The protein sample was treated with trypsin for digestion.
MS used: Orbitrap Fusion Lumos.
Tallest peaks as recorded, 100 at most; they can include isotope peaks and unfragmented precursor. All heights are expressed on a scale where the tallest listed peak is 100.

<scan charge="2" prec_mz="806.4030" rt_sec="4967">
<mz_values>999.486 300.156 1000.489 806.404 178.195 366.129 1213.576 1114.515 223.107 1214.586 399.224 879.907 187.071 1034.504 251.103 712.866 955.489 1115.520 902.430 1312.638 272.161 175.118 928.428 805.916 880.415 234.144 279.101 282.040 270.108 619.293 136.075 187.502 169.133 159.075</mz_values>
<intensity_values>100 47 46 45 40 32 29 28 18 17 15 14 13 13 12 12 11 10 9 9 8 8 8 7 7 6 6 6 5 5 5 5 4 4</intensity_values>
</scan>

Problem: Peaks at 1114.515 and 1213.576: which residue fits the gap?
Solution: The two peaks differ by 99.061; this matches valine (V), residue mass 99.068.

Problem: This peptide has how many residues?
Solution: Residue count: 14.

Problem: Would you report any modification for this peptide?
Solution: No reportable modification.

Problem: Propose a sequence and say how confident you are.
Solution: DAIVVDPSSNLYYR
Posterior probability: 0.99

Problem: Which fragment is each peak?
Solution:
m/z 175.118: y1+
m/z 902.430: y7+
m/z 999.486: y8+
m/z 1114.515: y9+
m/z 1213.576: y10+
m/z 1312.638: y11+
m/z 187.071: b2+
m/z 300.156: b3+
m/z 399.224: b4+
m/z 159.075: a2+
m/z 272.161: a3+
m/z 806.404: precursor++
m/z 136.075: Y immonium
m/z 1000.489: y8+ isotope
m/z 1115.520: y9+ isotope
m/z 1214.586: y10+ isotope